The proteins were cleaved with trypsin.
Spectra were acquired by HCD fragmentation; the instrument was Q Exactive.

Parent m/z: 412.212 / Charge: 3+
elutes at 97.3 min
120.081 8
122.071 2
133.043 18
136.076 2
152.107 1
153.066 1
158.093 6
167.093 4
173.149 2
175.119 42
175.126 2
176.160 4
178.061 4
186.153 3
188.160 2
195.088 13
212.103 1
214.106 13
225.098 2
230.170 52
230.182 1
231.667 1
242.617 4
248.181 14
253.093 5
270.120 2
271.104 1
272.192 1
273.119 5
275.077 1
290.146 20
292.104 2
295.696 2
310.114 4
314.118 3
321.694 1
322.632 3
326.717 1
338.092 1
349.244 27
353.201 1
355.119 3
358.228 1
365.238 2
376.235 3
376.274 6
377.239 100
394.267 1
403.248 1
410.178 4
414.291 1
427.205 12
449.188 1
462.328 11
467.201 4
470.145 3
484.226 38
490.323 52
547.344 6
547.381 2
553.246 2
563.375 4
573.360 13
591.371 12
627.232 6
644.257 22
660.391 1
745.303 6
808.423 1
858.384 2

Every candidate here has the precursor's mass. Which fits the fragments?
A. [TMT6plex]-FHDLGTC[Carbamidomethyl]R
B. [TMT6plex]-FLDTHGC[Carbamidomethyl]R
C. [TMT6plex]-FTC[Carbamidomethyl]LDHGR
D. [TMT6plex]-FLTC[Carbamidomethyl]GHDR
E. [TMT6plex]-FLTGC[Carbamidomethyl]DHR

D.

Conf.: confident
Assignments: 175.12 = y1, 290.15 = y2, 427.21 = y3, 214.11 = y3++, 484.23 = y4, 242.62 = y4++, 644.26 = y5, 322.63 = y5++, 745.30 = y6, 858.38 = y7, 377.24 = b1, 490.32 = b2, 591.37 = b3, 808.42 = b5, 158.09 = y1-NH3, 273.12 = y2-NH3, 410.18 = y3-NH3, 467.20 = y4-NH3, 627.23 = y5-NH3, 314.12 = y5-NH3++, 573.36 = b3-H2O, 349.24 = a1, 462.33 = a2, 563.38 = a3, 167.09 = int GH-CO, 195.09 = int GH, 225.10 = int HD-CO, 253.09 = int HD, 310.11 = int GHD, 355.12 = int C[Carbamidomethyl]GH, 470.15 = int C[Carbamidomethyl]GHD, 120.08 = imm F, 133.04 = imm C(cam), 230.17 = tag ion